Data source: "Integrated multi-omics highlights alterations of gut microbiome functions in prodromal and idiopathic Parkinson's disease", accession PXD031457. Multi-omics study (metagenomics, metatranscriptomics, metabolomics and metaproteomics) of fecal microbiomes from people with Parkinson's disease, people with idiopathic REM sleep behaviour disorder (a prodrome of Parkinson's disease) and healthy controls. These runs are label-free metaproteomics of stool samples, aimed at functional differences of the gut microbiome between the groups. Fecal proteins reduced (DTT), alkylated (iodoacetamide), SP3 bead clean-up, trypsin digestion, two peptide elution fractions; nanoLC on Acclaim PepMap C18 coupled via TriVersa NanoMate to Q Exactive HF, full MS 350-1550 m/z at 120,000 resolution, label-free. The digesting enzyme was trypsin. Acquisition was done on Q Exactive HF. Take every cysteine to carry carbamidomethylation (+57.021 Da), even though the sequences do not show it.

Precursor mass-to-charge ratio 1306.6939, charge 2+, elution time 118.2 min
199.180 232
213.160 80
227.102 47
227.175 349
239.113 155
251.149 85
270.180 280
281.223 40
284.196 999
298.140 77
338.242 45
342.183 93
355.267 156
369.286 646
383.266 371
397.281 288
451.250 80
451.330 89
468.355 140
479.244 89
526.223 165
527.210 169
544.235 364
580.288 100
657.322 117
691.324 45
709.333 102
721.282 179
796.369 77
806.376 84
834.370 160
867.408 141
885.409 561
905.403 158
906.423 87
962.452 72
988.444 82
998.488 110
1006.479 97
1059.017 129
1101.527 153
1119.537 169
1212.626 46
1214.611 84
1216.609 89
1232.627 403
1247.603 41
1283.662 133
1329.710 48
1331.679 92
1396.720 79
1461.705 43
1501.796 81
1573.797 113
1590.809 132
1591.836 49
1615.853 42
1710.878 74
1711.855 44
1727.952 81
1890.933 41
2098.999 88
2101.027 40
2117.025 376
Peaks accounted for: y5 544.24 | y6 +L 657.32 | y8 +PM 885.41 | y9 +L 998.49 | y11 +TL 1212.63 | y12 +A 1283.66 | y18 1890.93 | y20 +PE 2117.03 | y20²⁺ 1059.02 | b2 +LL 227.18 | b3 +G 284.20 | b4 +I 397.28 | b13 1329.71 | b15 +AT 1501.80 | b17 +LL 1727.95 | y5-H2O 526.22 | y8-H2O 867.41 | y20-H2O 2099.00 | a2 199.18 | a4 369.29 | internal IV 213.16 | internal PE 227.10 | internal HT 239.11 | internal HL 251.15 | internal GIV 270.18 | internal PEA 298.14 | internal LPM 342.18 | internal LGIV 383.27 | internal PMLH 479.24 | internal PEAND 527.21 | internal PMLHT 580.29 | internal PMLHTE 709.33
Putative peptide: LLGIVPEANDGHLATLLPMLHTESA
Est. probability: 0.99
Runners-up: none
Modified residues: none; Precursor error: +2.0 ppm; Intensity explained: 67%; Cleavages seen: 12 of 24; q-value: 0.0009; Precursor neutral mass: 2611.373 Da; Cleavage: one end was not made by the enzyme